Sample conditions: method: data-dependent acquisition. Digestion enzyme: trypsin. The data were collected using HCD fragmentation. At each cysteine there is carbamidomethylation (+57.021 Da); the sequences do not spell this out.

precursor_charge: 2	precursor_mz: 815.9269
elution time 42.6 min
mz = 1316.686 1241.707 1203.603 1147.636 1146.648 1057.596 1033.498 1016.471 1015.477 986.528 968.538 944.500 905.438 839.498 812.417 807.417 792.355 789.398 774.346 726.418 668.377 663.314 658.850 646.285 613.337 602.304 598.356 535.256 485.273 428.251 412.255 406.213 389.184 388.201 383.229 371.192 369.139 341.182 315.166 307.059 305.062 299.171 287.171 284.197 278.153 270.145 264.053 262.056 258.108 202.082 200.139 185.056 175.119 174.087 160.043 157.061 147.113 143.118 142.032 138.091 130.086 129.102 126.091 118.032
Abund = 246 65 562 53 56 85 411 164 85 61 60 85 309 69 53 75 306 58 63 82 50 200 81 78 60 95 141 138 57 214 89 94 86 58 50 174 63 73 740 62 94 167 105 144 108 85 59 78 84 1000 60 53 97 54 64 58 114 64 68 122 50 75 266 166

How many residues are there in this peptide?
Number of residues: 13.

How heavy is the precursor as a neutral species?
That works out to 1629.839 Da: (m/z − 1.00728) × 2.

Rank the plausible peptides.
SNIIK(+42.01)QIEQEQMK
Probability correct: 0.99

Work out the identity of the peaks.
{"126.09": "imm(K(ac)-NH3)", "129.10": "y1-H2O", "130.09": "y1-NH3", "143.12": "imm(K(ac))", "147.11": "y1", "174.09": "a2", "185.06": "b2-NH3", "202.08": "b2", "258.11": "int. EQ", "278.15": "y2", "284.20": "int. IK(+42.01)", "287.17": "a3", "299.17": "int. K(+42.01)Q", "315.17": "b3", "371.19": "int. QIE", "388.20": "y3-H2O", "389.18": "y3-NH3", "406.21": "y3", "412.26": "int. IK(+42.01)Q", "428.25": "b4", "535.26": "y4", "598.36": "b5", "602.30": "y9++", "646.29": "y5-NH3", "658.85": "y10++", "663.31": "y5", "726.42": "b6", "774.35": "y6-H2O", "792.36": "y6", "807.42": "p-NH3++", "839.50": "b7", "905.44": "y7", "968.54": "b8", "1016.47": "y8-NH3", "1033.50": "y8", "1203.60": "y9", "1316.69": "y10"}

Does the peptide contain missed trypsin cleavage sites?
Zero.

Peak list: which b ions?
b2, b3, b4, b5, b6, b7 and b8.

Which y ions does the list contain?
y1, y2, y3, y4, y5, y6, y7, y8, y9 and y10.